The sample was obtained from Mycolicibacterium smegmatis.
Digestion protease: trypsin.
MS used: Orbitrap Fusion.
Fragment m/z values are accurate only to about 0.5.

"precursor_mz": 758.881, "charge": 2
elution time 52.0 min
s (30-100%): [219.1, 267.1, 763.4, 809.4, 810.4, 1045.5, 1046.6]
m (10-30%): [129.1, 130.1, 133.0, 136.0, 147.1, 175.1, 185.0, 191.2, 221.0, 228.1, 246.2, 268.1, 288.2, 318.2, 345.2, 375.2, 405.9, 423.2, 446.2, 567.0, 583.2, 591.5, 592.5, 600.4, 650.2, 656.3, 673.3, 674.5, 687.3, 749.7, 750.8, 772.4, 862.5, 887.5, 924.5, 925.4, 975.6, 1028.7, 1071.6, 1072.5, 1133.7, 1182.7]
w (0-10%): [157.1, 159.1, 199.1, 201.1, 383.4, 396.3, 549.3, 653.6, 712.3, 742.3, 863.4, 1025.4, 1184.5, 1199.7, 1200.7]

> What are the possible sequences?
AFVQFDPEHTVAR
Confidence: 99%

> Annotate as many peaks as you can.
157.1 y1-H2O; 175.1 y1; 191.2 a2; 201.1 b2-H2O; 219.1 b2; 228.1 y2-H2O; 246.2 y2; 318.2 b3; 345.2 y3; 446.2 b4 or y4; 583.2 y5; 600.4 y10^2; 712.3 y6; 809.4 y7; 810.4 y7+i; 924.5 y8; 1071.6 y9 or b9; 1199.7 y10

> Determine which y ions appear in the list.
y1, y2, y3, y5, y6, y7, y8 and y10.

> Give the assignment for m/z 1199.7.
What appears at m/z 1199.7 is y10, namely the last 10 residues (QFDPEHTVAR), charge 1+.